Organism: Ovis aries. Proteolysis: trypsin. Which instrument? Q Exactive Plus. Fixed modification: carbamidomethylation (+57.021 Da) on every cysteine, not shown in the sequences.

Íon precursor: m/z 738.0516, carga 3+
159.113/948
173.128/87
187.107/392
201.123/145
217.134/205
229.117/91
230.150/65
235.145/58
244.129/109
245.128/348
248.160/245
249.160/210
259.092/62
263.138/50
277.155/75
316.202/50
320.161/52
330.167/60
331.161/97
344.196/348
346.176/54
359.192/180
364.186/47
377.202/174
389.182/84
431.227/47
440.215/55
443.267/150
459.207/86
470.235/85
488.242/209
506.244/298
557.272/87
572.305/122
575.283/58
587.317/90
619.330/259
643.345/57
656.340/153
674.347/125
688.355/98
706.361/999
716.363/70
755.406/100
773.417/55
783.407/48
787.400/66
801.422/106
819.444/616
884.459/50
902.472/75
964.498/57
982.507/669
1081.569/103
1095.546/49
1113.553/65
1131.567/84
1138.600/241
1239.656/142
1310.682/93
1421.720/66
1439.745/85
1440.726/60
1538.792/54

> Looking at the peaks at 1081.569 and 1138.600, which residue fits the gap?
Spacing 57.031 -> glycine (G), residue mass 57.021.

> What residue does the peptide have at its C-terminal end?
It is lysine (K).

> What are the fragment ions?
{"y2": 248.160, "y3": 377.202, "y4": 506.244, "y5": 619.330, "y6": 706.361, "y7": 819.444, "y8": 982.507, "y9": 1081.569, "y10": 1138.600, "y11": 1239.656, "y12": 1310.682, "y14": 1538.792, "b2": 187.107, "b3": 244.129, "b4": 331.161, "b6": 575.283, "b7": 674.347, "b8": 773.417, "b12": 1131.567, "y2-H2O": 230.150, "y3-H2O": 359.192, "y6-H2O": 688.355, "y8-H2O": 964.498, "y13-H2O": 1421.720, "b6-H2O": 557.272, "b7-H2O": 656.340, "b8-H2O": 755.406, "b12-H2O": 1113.553, "a2": 159.113, "int(LS-CO)": 173.128, "int(LS)": 201.123, "int(PF-CO)": 217.134, "int(VE)": 229.117, "int(VY-CO)": 235.145, "int(PF)": 245.128, "int(YL-CO)": 249.160, "int(EE)": 259.092, "int(VY)": 263.138, "int(YL)": 277.155, "int(GVY)": 320.161, "int(SLE)": 330.167, "int(PFV)": 344.196, "int(YLS-H2O)": 346.176, "int(YLS)": 364.186, "int(GSPF)": 389.182, "int(SPFV)": 431.227, "int(PFVV)": 443.267, "int(SLEE)": 459.207, "int(PFVVE)": 572.305, "int(PFVVEA)": 643.345}

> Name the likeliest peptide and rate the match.
SVGSPFVVEATGVYLSLEETK
Certainty: confident

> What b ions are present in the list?
b2, b3, b4, b6, b7, b8 and b12.